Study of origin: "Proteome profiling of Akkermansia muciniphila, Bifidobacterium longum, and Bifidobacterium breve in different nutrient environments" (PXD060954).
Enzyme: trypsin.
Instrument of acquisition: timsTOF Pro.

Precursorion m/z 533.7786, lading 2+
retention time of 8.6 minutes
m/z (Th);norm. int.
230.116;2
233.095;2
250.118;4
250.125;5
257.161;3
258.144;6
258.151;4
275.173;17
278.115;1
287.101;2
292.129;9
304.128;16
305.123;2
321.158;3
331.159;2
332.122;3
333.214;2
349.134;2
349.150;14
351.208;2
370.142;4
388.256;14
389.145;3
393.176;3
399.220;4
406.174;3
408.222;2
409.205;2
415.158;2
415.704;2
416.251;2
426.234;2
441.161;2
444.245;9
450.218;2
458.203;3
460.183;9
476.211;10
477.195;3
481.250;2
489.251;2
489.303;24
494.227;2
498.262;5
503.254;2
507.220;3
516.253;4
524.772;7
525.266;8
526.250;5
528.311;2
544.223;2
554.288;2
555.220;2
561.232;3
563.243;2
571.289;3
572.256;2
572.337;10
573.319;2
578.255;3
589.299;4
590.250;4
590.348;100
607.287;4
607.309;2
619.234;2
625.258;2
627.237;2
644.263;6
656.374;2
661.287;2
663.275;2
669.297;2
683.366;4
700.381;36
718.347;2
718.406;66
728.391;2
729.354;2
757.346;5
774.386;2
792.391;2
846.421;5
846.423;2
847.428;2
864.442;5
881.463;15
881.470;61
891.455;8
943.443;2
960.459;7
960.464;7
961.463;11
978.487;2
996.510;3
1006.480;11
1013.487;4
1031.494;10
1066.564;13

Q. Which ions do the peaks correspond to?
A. [(275.17, "y2 +QK"), (388.26, "y3 +I"), (489.30, "y4 +T"), (590.35, "y5 +T"), (718.41, "y6 +Q"), (881.47, "y7 +Y"), (498.26, "y8(2+) +N"), (349.15, "b3 +ANY"), (578.26, "b5 +QT"), (792.39, "b7 +TI"), (257.16, "y2-H2O"), (258.14, "y2-NH3"), (572.34, "y5-H2O"), (573.32, "y5-NH3"), (864.44, "y7-NH3"), (978.49, "y8-NH3"), (489.25, "y8-H2O(2+)"), (332.12, "b3-NH3"), (460.18, "b4-NH3"), (561.23, "b5-NH3"), (661.29, "b6-H2O"), (774.39, "b7-H2O"), (321.16, "a3"), (524.77, "precursor-H2O(2+)"), (525.27, "precursor-NH3(2+)"), (250.12, "int NY-CO"), (278.12, "int NY"), (292.13, "int YQ"), (331.16, "int QTT"), (393.18, "int YQT"), (406.17, "int NYQ"), (444.25, "int QTTI"), (494.23, "int YQTT"), (507.22, "int NYQT")]

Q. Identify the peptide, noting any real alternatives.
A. ANYQTTIQK, 0.99

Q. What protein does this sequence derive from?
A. Polysaccharide export protein (Amuc_2077, B2UPB5), residues 48 to 56.

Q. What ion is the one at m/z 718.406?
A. That peak, m/z 718.406, is y6: the last 6 residues (QTTIQK), charge 1+.

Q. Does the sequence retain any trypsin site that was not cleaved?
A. It has none.